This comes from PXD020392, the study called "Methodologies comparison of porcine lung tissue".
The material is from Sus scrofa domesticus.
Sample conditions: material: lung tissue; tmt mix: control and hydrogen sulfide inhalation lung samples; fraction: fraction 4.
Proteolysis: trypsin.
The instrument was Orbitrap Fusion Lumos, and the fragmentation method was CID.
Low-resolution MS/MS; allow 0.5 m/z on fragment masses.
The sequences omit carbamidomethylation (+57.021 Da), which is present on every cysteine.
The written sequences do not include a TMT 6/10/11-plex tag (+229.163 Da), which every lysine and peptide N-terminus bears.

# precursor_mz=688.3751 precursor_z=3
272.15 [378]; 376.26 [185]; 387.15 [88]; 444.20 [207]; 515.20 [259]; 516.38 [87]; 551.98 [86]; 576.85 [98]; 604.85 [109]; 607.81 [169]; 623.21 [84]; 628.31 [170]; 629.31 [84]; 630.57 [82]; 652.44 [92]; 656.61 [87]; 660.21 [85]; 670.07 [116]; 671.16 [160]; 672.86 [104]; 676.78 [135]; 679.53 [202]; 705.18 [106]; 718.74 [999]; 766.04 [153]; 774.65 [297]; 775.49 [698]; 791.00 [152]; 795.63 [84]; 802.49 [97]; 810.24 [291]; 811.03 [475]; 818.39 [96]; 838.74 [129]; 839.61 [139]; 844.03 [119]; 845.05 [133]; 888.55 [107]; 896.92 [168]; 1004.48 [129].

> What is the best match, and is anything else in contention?
VGGYVLGEFGNLIAGDPR
Confidence in the match: near certain

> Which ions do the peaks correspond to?
y2 at 272.15 | y3 at 387.15 | y4 at 444.20 | y5 at 515.20 | y6 at 628.31 | y12^2 at 623.21 | y15^2 at 811.03 | y16^2 at 839.61 | b6 at 818.39 | b8 at 1004.48 | b10^2 at 604.85 | b12^2 at 718.74 | b16^2 at 896.92 | b13-H2O^2 at 766.04 | y5 isotope at 516.38 | y6 isotope at 629.31

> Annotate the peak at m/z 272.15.
You are looking at y2 at m/z 272.15, which corresponds to the last 2 residues (PR), charge 1+.